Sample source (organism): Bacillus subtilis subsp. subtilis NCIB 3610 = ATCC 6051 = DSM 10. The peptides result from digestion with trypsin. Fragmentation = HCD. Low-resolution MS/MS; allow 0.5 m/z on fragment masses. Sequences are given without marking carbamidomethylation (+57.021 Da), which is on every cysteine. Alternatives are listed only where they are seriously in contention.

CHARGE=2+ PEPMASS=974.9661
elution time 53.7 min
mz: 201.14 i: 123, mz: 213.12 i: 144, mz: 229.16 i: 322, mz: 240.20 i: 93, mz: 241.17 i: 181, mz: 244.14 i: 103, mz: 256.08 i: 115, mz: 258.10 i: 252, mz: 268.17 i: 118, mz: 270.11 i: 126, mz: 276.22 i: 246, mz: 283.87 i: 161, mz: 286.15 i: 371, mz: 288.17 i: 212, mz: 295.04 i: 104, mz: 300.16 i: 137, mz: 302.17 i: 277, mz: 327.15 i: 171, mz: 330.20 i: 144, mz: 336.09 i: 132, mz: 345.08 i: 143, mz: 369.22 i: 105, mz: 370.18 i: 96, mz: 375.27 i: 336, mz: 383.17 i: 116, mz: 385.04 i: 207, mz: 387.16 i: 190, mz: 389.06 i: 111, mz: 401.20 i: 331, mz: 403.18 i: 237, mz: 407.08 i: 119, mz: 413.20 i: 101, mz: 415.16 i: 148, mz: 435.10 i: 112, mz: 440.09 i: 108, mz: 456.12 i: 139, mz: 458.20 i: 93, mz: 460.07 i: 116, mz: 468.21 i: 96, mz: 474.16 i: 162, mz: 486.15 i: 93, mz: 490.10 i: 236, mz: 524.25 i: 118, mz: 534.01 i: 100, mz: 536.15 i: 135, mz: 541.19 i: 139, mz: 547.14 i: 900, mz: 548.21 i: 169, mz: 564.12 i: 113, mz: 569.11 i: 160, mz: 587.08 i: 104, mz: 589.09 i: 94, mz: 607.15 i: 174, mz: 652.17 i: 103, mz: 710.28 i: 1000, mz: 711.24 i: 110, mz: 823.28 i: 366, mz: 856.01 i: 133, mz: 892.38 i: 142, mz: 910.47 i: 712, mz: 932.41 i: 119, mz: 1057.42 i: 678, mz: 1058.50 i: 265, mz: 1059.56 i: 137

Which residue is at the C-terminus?
Lysine [K].

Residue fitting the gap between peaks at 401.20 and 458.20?
Observed 57.00, residue mass 57.02, matched to glycine (G).

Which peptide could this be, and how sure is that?
  TALDGETGFFSLYGDVEK, 0.99

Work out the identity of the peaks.
a3 or y2-H2O (258.10), b3-H2O (268.17), y2 (276.22), b3 (286.15), y3 (375.27), b4-H2O (383.17), b4 (401.20), b5-H2O (440.09), b5 (458.20), y4 (490.10), y5 (547.14), y5 iso1 (548.21), b6-H2O (569.11), b6 (587.08), y6 (710.28), y6 iso1 (711.24), y7 (823.28), b9 (892.38), y8 (910.47), y9 (1057.42), y9 iso1 (1058.50)

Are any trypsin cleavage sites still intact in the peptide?
No.

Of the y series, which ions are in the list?
y2, y3, y4, y5, y6, y7, y8 and y9.